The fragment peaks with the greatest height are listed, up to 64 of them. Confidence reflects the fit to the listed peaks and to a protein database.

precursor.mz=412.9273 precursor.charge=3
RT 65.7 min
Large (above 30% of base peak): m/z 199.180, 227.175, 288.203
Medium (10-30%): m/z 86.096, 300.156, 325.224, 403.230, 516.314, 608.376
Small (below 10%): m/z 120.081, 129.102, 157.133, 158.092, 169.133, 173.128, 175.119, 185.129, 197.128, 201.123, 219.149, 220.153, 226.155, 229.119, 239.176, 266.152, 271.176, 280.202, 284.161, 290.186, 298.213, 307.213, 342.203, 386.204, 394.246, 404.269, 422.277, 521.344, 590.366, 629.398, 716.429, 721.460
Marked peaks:
* 175.119 = y1
* 288.203 = y2
* 403.230 = y3
* 516.314 = y4
* 629.398 = y5
* 716.429 = y6
* 226.155 = b2
* 325.224 = b3
* 422.277 = b4
* 521.344 = b5
* 608.376 = b6
* 721.460 = b7
* 158.092 = y1-17
* 271.176 = y2-17
* 386.204 = y3-17
* 307.213 = b3-18
* 404.269 = b4-18
* 590.366 = b6-18
* 169.133 = internal PV-28
* 173.128 = internal SI-28
* 197.128 = internal PV
* 199.180 = internal IL-28
* 201.123 = internal SI
* 227.175 = internal IL
* 229.119 = internal LD
* 266.152 = internal PVS-18
* 284.161 = internal PVS
* 342.203 = internal ILD
* 86.096 = immonium L/I
Best candidate: KPVPVSILDIR
Confidence: very strong, 99%
Also possible: none in contention
Modifications: none
Monoisotopic mass: 1235.7602 Da
Precursor error: -0.1 ppm
Cleavages seen: 9 of 10
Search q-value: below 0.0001
Protein match: Inactive ATP-dependent zinc metalloprotease FTSHI 2 (KIW84_058165, A0A9D5APW6)
Protein positions: 858-868
Taxon: Pisum sativum
Neutral mass: 1235.760 Da

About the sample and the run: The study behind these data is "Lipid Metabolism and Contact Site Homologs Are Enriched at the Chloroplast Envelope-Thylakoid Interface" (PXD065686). The sample material stems from Lathyrus oleraceus. The sample: material: chloroplast membrane fraction; extract: sucrose gradient membrane fraction, in-gel tryptic digest. The protease here was trypsin. Acquisition instrument: Orbitrap Eclipse.